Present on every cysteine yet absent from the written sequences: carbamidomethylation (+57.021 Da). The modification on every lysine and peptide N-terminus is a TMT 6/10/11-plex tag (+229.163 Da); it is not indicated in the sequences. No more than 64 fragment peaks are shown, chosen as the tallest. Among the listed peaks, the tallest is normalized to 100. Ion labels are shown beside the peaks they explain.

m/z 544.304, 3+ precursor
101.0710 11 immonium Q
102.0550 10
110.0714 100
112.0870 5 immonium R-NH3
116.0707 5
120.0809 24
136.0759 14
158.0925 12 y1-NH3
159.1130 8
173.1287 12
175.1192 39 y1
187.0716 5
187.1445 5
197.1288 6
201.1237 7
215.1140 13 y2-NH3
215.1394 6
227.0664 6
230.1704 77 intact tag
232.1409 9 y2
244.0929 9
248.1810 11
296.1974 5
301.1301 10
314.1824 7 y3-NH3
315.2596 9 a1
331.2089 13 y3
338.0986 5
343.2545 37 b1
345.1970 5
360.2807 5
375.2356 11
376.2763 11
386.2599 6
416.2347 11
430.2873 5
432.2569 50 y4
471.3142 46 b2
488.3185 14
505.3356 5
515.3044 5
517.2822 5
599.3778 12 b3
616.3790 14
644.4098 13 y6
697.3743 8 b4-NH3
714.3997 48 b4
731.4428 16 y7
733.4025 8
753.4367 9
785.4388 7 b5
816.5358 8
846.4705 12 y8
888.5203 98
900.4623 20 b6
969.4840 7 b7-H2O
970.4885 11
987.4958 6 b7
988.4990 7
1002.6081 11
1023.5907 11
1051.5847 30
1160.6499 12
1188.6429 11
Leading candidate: IQQDADSVITVGR
Match probability: 0.99
Molecular formula: C66[13C]4H120N19[15N]O24
Monoisotopic mass: 1629.8889 Da
Bond coverage: 11 of 12
Stretches of unproven order: V8-I9

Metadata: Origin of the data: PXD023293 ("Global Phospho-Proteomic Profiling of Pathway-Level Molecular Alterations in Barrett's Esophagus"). The sample was prepared from Homo sapiens. Conditions of this sample: material: esophageal biopsy; multiplexed: Barrett's esophagus, paired adjacent normal and non-Barrett's control biopsies. Digested with trypsin. Analysis was carried out on Q Exactive HF-X. Multiply charged fragments may be listed at their singly charged m/z, since the data were charge-deconvoluted.